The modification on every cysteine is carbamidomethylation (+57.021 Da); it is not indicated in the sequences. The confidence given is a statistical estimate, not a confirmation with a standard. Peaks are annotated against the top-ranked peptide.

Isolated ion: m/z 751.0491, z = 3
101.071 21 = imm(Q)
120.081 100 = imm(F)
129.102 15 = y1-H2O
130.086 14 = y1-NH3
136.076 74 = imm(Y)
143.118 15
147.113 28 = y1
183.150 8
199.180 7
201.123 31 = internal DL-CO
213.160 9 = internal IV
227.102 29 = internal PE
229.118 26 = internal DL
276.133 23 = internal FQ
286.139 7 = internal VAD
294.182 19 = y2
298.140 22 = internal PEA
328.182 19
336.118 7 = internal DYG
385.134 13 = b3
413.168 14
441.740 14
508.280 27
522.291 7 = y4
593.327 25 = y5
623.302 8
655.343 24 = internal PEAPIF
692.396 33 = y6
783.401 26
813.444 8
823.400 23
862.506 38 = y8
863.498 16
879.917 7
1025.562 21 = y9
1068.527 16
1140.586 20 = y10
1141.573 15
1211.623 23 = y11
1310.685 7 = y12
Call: [Carbamyl]-DPEAPIFQVADYGIVADLFK
Confidence: 0.99
Modified residues: carbamylation on the N-terminus
Calculated monoisotopic mass: 2250.1209 Da
Intensity explained: 74%
Cleavages seen: 11 of 19
From protein: Electron transfer flavoprotein subunit alpha, mitochondrial (ETFA, P13804)
Neutral mass: 2250.125 Da
Order not shown by the fragments: D1-E3, A4-Q8, G13-I14, D17-L18

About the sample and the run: The sample comes from Homo sapiens. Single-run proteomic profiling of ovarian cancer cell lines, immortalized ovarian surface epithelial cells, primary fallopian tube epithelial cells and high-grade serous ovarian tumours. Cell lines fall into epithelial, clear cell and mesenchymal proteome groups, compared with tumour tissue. The protease used was trypsin. The fragmentation method was HCD.